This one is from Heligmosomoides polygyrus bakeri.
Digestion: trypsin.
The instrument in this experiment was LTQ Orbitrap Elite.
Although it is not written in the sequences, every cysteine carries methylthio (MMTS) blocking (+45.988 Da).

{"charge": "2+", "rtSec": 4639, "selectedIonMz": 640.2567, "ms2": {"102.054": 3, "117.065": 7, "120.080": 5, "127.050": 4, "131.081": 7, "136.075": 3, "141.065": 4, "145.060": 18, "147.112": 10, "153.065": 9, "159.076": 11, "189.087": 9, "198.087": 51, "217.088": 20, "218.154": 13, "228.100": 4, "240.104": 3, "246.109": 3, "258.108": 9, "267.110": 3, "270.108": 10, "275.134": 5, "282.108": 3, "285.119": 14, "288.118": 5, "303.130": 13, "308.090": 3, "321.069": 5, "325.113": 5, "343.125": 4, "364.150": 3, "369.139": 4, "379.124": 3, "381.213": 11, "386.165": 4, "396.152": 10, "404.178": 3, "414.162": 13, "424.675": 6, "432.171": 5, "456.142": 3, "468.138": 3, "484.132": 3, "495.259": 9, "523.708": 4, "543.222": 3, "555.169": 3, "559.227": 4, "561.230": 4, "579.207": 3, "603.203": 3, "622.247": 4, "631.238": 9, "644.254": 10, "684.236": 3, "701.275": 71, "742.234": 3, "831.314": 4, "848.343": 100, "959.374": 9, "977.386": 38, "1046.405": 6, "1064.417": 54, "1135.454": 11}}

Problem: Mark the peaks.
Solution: 147.112 -> y1 +K, 381.213 -> y3 +YA, 495.259 -> y4 +N, 644.254 -> y5 +C, 701.275 -> y6 +G, 848.343 -> y7 +F, 424.675 -> y7^2, 977.386 -> y8 +E, 1064.417 -> y9 +S, 1135.454 -> y10 +A, 145.060 -> b2 +GS, 303.130 -> b4 +AS, 432.171 -> b5 +E, 831.314 -> y7-NH3, 959.374 -> y8-H2O, 1046.405 -> y9-H2O, 523.708 -> y9-H2O^2, 559.227 -> y10-H2O^2, 127.050 -> b2-H2O, 198.087 -> b3-H2O, 285.119 -> b4-H2O, 414.162 -> b5-H2O, 561.230 -> b6-H2O, 117.065 -> a2, 275.134 -> a4, 404.178 -> a5, 131.081 -> internal-SA-CO, 141.065 -> internal-SA-H2O, 159.076 -> internal-SA, 228.100 -> internal-SAS-H2O, 246.109 -> internal-SAS, 270.108 -> internal-ASE-H2O, 288.118 -> internal-ASE, 321.069 -> internal-GCN, 364.150 -> internal-SEF, 468.138 -> internal-FGCN, 484.132 -> internal-GCNY, 102.054 -> immonium E, 120.080 -> immonium F, 136.075 -> immonium Y

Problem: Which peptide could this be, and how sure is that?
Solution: GSASEFGCNYAK
How sure: 99%
Runners-up: none in contention

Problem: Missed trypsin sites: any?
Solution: There are none.

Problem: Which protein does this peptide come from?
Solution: SCP domain-containing protein (HPBE_LOCUS10165, A0A183FQW3), residues 120 to 131; number of other genes with the same peptide: 1.

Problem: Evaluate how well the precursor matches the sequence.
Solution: Expected m/z 640.2577; deviation -1.6 ppm.

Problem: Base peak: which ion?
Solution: Assignment for m/z 848.343: y7, i.e. the last 7 residues (FGCNYAK), charge 1+.